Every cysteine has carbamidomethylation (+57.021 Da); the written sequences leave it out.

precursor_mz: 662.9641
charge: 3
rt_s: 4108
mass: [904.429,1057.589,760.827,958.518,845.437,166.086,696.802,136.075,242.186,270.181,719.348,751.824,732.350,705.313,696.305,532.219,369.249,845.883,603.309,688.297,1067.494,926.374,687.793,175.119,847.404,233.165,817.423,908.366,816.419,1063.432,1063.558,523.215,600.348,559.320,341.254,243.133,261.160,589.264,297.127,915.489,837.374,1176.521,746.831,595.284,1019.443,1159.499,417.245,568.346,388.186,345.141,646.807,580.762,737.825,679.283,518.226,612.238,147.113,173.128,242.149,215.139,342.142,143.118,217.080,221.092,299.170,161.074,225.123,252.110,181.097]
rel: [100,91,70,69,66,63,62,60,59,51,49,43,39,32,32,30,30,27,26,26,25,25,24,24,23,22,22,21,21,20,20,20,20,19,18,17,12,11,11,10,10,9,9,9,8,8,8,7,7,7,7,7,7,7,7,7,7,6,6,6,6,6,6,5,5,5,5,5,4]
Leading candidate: EGSSHNWQHITDQIGMF - 99%
PTMs: none
Elemental formula: C86H123N25O28S
Monoisotopic mass: 1985.8690 Da
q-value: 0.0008
From protein: Aspartate aminotransferase, mitochondrial (Got2, P05202)
Protein positions: 365-381
Protein's organism: Mus musculus
Measured neutral mass: 1985.870 Da
Order not fixed by the main ion series: E1-N6, W7-Q8, T11-D12, I14-G15
Labelled peaks: b13++ 760.827, y1+ 166.086, b12++ 696.802, b13-H2O++ 751.824, b9++ 532.219, b15++ 845.883, b12-NH3++ 688.297, b8+ 926.374, b12-H2O++ 687.793, b8-H2O+ 908.366, b9+ 1063.432, b9-H2O++ 523.215, y2+ 297.127, b15-NH3++ 837.374, b10+ 1176.521, y5+ 595.284, b10-NH3+ 1159.499, int TDQ 345.141, b6+ 612.238, int QIG 299.170

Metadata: Species sampled: Mus musculus. Sample conditions: material: soleus muscle fiber sarcoplasm, laser-microdissected; extract: tryptic digest. The proteins had been digested by trypsin. MS/MS acquired on Q Exactive.